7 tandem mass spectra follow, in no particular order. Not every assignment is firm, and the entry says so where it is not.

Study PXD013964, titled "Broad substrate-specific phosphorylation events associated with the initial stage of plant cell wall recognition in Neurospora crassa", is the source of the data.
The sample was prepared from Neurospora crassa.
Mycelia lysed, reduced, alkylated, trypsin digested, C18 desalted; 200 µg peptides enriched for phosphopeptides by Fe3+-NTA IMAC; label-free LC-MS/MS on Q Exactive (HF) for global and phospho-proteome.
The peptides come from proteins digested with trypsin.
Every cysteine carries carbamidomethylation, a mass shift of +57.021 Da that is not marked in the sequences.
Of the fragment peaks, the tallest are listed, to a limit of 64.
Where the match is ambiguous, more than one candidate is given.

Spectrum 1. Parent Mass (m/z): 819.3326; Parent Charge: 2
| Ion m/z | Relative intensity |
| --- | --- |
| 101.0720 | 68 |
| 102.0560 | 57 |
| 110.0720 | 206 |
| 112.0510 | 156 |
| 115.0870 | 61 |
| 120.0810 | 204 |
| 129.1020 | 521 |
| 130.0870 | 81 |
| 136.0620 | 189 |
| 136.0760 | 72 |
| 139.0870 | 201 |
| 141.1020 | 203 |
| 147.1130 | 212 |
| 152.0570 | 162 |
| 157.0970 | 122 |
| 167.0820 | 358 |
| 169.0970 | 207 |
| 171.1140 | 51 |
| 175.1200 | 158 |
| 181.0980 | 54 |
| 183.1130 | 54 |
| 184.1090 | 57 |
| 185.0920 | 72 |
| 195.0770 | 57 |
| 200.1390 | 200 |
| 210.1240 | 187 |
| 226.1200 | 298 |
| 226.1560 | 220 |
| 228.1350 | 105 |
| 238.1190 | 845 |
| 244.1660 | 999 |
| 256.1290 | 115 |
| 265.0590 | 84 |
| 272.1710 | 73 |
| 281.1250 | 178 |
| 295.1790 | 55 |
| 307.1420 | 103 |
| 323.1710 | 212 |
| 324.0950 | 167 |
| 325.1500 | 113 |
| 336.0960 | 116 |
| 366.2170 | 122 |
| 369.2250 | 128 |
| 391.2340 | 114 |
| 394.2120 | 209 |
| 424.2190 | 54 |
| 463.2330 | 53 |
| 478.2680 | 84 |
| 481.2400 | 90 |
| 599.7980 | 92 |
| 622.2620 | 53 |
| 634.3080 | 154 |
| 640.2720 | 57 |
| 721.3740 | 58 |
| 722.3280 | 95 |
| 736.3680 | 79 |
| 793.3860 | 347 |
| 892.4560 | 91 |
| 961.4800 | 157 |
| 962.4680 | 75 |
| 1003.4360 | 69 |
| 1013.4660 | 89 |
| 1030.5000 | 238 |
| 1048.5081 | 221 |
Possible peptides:
- GVS[+79.9663]PASS[+79.9663]VGGSNSFPK (almost certain)
Interpreted peaks: 244.1660 [y2] | 238.1190 [int PAS-H2O] | 129.1020 [a2] | 793.3860 [y8] | 226.1200 [b3-H3PO4] | 1048.5081 [y11-H3PO4] | 226.1560 [y2-H2O] | 323.1710 [b4-H3PO4] | 147.1130 [y1] | 394.2120 [b5-H3PO4] | 169.0970 [int PA] | 120.0810 [Imm-F] | 141.1020 [int PA-CO] | 139.0870 [b2-H2O] | 324.0950 [b3] | 961.4800 [y10-H3PO4] | 157.0970 [b2] | 336.0960 [int S[+79.9663]PA] | 256.1290 [int PAS] | 391.2340 [y3] | 892.4560 [y9] | 481.2400 [b6-H3PO4] | 478.2680 [y4] | 265.0590 [int S[+79.9663]P] | 130.0870 [y1-NH3] | 736.3680 [y7]

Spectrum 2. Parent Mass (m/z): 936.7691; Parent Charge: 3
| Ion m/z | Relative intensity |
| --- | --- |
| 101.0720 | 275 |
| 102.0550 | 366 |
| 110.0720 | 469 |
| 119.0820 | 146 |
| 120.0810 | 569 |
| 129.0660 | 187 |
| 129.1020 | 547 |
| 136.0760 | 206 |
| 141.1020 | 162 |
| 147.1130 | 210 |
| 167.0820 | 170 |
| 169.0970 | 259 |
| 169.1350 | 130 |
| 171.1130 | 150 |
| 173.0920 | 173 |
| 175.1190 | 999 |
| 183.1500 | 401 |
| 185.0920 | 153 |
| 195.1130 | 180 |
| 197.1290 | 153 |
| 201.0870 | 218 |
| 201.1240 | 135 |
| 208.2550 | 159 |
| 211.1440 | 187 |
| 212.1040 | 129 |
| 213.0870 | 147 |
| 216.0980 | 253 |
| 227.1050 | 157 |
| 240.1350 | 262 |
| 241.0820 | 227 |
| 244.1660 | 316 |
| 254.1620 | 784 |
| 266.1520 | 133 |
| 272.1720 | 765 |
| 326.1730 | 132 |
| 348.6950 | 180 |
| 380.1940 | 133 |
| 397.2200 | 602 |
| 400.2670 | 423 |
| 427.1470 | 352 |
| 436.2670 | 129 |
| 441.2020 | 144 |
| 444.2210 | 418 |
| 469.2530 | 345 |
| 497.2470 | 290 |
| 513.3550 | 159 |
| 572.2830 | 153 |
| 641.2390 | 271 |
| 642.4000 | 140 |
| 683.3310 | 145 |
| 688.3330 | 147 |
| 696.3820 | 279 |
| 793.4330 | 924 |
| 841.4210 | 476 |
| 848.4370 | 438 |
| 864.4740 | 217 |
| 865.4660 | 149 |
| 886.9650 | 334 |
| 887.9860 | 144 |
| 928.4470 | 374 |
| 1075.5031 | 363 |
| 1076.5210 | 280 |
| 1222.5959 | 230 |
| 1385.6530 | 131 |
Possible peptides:
- SRGPAPAAGT[+79.9663]PSQSQLFFSPTAQPGDR (more likely than not)
- S[+79.9663]RGPAPAAGTPSQSQLFFSPTAQPGDR (less likely)
Too few site-determining ions to place the modification firmly.
Interpreted peaks (first sequence): 175.1190 [y1] | 120.0810 [Imm-F] | 841.4210 [y8] | 848.4370 [b10-H3PO4] | 444.2210 [y4] | 928.4470 [y9] | 1075.5031 [y10] | 469.2530 [b5] | 101.0720 [Imm-Q] | 240.1350 [int APA] | 1222.5959 [y11] | 572.2830 [y5] | 688.3330 [b15-H3PO4++] | 266.1520 [int PAP]

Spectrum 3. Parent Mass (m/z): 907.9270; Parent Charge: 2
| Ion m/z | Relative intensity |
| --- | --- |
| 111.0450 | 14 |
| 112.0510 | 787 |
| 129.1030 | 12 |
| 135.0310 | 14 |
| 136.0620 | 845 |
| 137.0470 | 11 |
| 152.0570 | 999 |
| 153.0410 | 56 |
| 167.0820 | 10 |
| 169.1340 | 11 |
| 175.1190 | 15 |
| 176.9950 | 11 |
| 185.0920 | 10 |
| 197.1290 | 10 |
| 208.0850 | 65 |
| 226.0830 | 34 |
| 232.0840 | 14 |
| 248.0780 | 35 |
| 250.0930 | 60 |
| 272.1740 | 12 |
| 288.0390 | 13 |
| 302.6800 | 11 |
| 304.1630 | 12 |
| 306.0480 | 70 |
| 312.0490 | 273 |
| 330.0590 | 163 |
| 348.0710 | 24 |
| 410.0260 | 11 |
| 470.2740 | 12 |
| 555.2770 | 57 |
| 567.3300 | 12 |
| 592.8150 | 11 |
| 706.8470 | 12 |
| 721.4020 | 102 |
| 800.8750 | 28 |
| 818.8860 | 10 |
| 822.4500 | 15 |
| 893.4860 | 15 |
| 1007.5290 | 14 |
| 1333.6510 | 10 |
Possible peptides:
- VPST[+79.9663]QSQNATPGPPPTR (about even)
- VPS[+79.9663]TQSQNATPGPPPTR (less likely)
- VPSTQS[+79.9663]QNATPGPPPTR (less likely)
Too few site-determining ions to place the modification firmly.
Interpreted peaks (first sequence): 721.4020 [y7] | 893.4860 [y9] | 822.4500 [y8] | 175.1190 [y1] | 1007.5290 [y10] | 470.2740 [y4] | 567.3300 [y5] | 169.1340 [a2] | 197.1290 [b2] | 1333.6510 [y13-NH3]

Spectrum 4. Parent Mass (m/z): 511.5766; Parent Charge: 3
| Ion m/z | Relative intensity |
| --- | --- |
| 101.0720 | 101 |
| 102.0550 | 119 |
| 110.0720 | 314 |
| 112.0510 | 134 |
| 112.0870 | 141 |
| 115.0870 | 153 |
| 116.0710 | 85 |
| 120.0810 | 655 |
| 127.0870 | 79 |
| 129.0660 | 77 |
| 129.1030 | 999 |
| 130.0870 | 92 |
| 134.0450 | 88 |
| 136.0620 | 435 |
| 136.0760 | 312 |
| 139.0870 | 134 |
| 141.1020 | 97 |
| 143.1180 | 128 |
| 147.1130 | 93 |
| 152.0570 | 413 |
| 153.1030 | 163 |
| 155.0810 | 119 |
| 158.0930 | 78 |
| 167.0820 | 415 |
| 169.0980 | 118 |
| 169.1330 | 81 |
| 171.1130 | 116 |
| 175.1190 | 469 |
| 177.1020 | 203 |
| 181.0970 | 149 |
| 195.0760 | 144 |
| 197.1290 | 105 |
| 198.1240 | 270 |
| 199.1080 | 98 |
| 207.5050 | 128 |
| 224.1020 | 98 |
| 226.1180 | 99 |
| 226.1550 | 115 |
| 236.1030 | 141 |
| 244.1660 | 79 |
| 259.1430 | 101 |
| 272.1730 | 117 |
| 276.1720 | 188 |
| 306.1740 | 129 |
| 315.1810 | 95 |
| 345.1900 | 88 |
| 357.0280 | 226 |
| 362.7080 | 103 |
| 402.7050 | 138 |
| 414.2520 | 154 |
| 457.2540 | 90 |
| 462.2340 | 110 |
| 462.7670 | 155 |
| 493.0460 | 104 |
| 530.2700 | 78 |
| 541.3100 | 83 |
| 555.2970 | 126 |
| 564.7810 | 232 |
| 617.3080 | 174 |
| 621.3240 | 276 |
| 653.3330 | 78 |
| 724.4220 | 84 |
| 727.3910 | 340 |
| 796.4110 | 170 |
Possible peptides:
- TTPILT[+79.9663]PT[+79.9663]PIYR (less likely)
- TT[+79.9663]PILT[+79.9663]PTPIYR (less likely)
- TT[+79.9663]PILTPT[+79.9663]PIYR (less likely)
Too few site-determining ions to place the modification firmly.
Interpreted peaks (first sequence): 175.1190 [y1] | 136.0760 [Imm-Y] | 112.0870 [Imm-R-NH3] | 158.0930 [y1-NH3]

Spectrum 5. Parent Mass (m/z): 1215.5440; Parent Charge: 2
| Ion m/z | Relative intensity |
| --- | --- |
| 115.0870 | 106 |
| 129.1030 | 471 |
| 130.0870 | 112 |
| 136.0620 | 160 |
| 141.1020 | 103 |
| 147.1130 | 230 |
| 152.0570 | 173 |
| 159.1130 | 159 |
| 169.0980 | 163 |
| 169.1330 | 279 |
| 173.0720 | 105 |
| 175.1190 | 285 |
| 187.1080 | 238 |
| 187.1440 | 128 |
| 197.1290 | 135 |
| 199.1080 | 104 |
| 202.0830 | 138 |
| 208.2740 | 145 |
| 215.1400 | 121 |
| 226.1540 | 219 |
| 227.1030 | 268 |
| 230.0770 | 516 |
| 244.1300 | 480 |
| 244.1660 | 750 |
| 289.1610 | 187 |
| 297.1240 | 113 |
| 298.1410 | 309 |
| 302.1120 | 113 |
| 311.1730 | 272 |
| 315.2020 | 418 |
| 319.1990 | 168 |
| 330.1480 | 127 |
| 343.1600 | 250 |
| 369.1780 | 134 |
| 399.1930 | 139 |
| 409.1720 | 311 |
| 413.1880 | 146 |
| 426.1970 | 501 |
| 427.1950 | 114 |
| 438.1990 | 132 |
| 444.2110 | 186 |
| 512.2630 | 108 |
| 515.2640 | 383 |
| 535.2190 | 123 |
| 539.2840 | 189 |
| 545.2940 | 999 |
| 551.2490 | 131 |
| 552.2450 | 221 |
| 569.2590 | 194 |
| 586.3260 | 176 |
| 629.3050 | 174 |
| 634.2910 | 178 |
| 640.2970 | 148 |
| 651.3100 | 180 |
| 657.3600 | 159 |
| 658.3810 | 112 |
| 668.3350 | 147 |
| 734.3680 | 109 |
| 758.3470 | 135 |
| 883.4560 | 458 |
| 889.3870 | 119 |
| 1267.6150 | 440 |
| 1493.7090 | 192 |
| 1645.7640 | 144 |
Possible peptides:
- SVGVPMTTVT[+79.9663]APDS[+79.9663]PTAIPEATK (less likely)
- SVGVPMTTVT[+79.9663]APDSPT[+79.9663]AIPEATK (less likely)
- SVGVPMTT[+79.9663]VTAPDS[+79.9663]PTAIPEATK (less likely)
- SVGVPMTTVTAPDS[+79.9663]PT[+79.9663]AIPEATK (less likely)
Too few site-determining ions to place the modification firmly.
Interpreted peaks (first sequence): 545.2940 [y5] | 244.1300 [b3] | 129.1030 [y1-H2O] | 187.1080 [b2] | 147.1130 [y1] | 319.1990 [y3] | 169.0980 [b2-H2O] | 159.1130 [a2] | 130.0870 [y1-NH3] | 658.3810 [y6]

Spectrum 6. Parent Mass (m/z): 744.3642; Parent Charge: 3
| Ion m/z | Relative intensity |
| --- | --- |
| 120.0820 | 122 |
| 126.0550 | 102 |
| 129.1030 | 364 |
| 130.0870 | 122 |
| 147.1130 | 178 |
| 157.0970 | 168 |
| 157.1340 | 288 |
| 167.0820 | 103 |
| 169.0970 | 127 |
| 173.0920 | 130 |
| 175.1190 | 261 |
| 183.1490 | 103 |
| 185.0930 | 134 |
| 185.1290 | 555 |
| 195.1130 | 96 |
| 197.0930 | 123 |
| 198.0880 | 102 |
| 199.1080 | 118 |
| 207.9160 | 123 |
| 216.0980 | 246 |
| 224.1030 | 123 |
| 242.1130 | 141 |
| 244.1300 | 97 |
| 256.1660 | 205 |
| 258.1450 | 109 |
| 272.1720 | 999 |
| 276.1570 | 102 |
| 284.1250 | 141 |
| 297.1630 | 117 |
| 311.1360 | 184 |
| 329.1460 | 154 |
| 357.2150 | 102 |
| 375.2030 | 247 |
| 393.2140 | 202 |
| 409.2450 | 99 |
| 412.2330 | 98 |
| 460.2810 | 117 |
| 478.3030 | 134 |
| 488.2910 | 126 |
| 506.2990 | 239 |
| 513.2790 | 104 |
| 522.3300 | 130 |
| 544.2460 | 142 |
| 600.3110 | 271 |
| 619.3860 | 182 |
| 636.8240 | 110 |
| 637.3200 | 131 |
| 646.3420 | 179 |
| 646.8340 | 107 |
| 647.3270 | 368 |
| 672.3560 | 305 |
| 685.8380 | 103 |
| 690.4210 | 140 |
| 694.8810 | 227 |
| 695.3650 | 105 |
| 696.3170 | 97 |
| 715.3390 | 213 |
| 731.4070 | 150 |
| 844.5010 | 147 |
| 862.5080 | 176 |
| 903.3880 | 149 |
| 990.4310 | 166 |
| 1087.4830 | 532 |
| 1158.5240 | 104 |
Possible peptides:
- IAATPPPTIIAPSGMDSTAS[+79.9663]PR (almost certain)
Interpreted peaks: 272.1720 [y2] | 185.1290 [b2] | 1087.4830 [y11-H3PO4] | 157.1340 [a2] | 600.3110 [y6-H3PO4] | 175.1190 [y1] | 506.2990 [int PPPTI] | 715.3390 [y7-H3PO4] | 256.1660 [b3] | 393.2140 [int TPPP] | 619.3860 [int PPPTII] | 862.5080 [b9] | 157.0970 [int PS-CO] | 990.4310 [y10-H3PO4] | 731.4070 [b8-H2O] | 844.5010 [b9-H2O] | 544.2460 [y11-H3PO4++] | 242.1130 [int PSG] | 185.0930 [int PS] | 522.3300 [int PPTII] | 173.0920 [int AT] | 169.0970 [int AP] | 224.1030 [int PSG-H2O] | 199.1080 [int TP] | 513.2790 [y5-H3PO4] | 1158.5240 [y12-H3PO4] | 167.0820 [int PS-H2O] | 357.2150 [b4] | 409.2450 [int PPTI] | 412.2330 [y4-H3PO4] | 244.1300 [int AAT] | 195.1130 [int PP]

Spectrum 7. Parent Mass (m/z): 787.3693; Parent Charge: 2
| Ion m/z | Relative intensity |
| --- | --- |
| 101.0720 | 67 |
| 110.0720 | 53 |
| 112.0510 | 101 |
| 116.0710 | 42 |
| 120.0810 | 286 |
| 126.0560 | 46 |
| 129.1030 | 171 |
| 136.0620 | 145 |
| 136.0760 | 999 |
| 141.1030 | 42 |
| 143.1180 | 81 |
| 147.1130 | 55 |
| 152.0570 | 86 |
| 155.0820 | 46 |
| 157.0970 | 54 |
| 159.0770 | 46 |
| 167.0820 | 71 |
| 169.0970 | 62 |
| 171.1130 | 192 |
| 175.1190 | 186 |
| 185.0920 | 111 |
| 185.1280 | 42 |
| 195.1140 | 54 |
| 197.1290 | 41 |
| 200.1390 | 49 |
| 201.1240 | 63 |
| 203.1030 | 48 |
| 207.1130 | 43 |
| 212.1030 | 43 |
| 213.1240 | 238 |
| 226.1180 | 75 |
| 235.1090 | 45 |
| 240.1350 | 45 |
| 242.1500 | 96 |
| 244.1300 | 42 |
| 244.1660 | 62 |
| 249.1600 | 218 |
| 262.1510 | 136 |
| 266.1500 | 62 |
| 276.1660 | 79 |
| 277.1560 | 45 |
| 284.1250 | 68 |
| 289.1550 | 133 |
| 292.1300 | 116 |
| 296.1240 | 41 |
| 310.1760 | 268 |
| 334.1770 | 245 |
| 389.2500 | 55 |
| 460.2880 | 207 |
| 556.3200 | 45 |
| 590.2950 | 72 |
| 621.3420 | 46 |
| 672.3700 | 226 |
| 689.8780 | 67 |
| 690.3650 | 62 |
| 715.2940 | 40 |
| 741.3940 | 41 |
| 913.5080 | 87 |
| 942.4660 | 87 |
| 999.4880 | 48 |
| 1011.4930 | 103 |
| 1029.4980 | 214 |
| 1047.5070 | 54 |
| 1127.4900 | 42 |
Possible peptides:
- VAYISGGSS[+79.9663]PDALTR (highly likely)
Interpreted peaks: 136.0760 [Imm-Y] | 334.1770 [b3] | 672.3700 [y6] | 1029.4980 [y11-H3PO4] | 460.2880 [y4] | 171.1130 [b2] | 175.1190 [y1] | 942.4660 [y10-H3PO4] | 143.1180 [a2] | 276.1660 [y2] | 284.1250 [int PDA] | 389.2500 [y3] | 1127.4900 [y11] | 741.3940 [y7-H3PO4]